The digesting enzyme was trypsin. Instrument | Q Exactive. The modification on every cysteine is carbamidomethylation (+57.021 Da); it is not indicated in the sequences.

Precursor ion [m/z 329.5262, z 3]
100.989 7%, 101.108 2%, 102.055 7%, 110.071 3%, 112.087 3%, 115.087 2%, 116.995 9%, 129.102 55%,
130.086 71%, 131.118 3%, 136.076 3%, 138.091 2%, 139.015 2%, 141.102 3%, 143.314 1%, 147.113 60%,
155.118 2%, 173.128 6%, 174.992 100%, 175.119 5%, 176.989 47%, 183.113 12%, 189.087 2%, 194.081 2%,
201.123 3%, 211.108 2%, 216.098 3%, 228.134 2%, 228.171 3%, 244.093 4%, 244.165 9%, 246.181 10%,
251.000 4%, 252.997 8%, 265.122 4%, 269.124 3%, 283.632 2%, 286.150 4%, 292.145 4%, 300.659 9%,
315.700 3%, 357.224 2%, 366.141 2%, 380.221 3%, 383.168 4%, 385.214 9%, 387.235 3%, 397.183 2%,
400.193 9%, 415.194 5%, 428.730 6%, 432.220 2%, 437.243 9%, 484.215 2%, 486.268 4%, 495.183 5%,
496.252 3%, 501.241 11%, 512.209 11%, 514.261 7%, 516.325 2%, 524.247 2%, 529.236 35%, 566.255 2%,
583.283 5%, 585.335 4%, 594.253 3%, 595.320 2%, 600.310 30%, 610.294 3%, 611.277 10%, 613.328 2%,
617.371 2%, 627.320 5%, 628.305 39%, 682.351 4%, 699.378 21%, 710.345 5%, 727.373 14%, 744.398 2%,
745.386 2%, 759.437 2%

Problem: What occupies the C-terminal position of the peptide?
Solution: K, lysine.

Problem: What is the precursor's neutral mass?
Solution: First m/z − 1.00728, then × 3: 985.557 Da.

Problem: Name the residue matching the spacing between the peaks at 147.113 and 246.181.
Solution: Taking the difference yields 99.068, in agreement with valine (V), residue mass 99.068.

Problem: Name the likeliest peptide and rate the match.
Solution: LNEREVVK - 99%

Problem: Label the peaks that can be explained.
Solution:
147.11,y1
246.18,y2
173.13,y3^2
315.70,y5^2
759.44,y6
380.22,y6^2
437.24,y7^2
228.13,b2
129.10,y1-H2O
130.09,y1-NH3
228.17,y2-H2O
428.73,y7-NH3^2
211.11,b2-NH3
496.25,b4-NH3
397.18,internal ERE-H2O
400.19,internal NER
415.19,internal ERE
514.26,internal EREV
529.24,internal NERE
101.11,immonium K
102.06,immonium E
112.09,immonium R-NH3

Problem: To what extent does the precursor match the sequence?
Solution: The mass error is +1.1 ppm, as the calculated m/z is 329.5258.

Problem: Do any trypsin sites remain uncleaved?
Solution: Uncut after R4; total 1.

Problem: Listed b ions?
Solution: b2.